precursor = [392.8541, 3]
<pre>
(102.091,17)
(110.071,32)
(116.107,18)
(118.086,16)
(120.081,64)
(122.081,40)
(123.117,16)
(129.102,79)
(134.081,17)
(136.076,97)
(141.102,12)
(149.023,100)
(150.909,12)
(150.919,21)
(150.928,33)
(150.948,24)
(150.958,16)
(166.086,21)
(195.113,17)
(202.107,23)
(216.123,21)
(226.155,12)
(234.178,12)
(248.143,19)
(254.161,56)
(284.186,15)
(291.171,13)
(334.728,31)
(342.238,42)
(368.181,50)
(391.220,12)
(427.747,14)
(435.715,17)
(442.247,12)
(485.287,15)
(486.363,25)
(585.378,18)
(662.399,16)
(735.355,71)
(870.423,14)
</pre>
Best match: RPHETGGYM[Oxidation]L
Confidence: very likely
PTMs: oxidation on M9 | Elemental formula: C50H77N15O16S | Precursor mass error: +1.0 ppm | Explained intensity: 27% | Bond coverage: 3 of 9 | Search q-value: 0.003 | Neutral mass: 1175.540 Da | Order not shown by the fragments: R1-P2, E4-G7, Y8-L10
Annotated peaks:
<pre>
(102.091,17) [unassigned]
(110.071,32) [imm(H)]
(116.107,18) [unassigned]
(118.086,16) [unassigned]
(120.081,64) [unassigned]
(122.081,40) [unassigned]
(123.117,16) [unassigned]
(129.102,79) [unassigned]
(134.081,17) [unassigned]
(136.076,97) [imm(Y)]
(141.102,12) [unassigned]
(149.023,100) [unassigned]
(150.909,12) [unassigned]
(150.919,21) [unassigned]
(150.928,33) [unassigned]
(150.948,24) [unassigned]
(150.958,16) [unassigned]
(166.086,21) [unassigned]
(195.113,17) [unassigned]
(202.107,23) [unassigned]
(216.123,21) [unassigned]
(226.155,12) [unassigned]
(234.178,12) [unassigned]
(248.143,19) [unassigned]
(254.161,56) [b2]
(284.186,15) [unassigned]
(291.171,13) [unassigned]
(334.728,31) [unassigned]
(342.238,42) [unassigned]
(368.181,50) [b7^2+]
(391.220,12) [b3]
(427.747,14) [unassigned]
(435.715,17) [unassigned]
(442.247,12) [unassigned]
(485.287,15) [unassigned]
(486.363,25) [unassigned]
(585.378,18) [unassigned]
(662.399,16) [unassigned]
(735.355,71) [b7]
(870.423,14) [unassigned]
</pre>

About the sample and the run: Sample from Homo sapiens. The study asks whether HLA class I presents immunogenic cryptic peptides from noncoding genomic regions in ovarian cancer. HLA-I immunopeptidomics combined with RNA sequencing was applied to five metastatic ovarian tumors, and prioritized cryptic peptides were tested for stimulation of autologous CD8+ T cells. Experimental condition: clinical group: metastatic ovarian cancer; extract: HLA class I immunopeptidome. Peptides analyzed as is, no protease digest. The measurements used Orbitrap Eclipse as the mass spectrometer and HCD for fragmentation.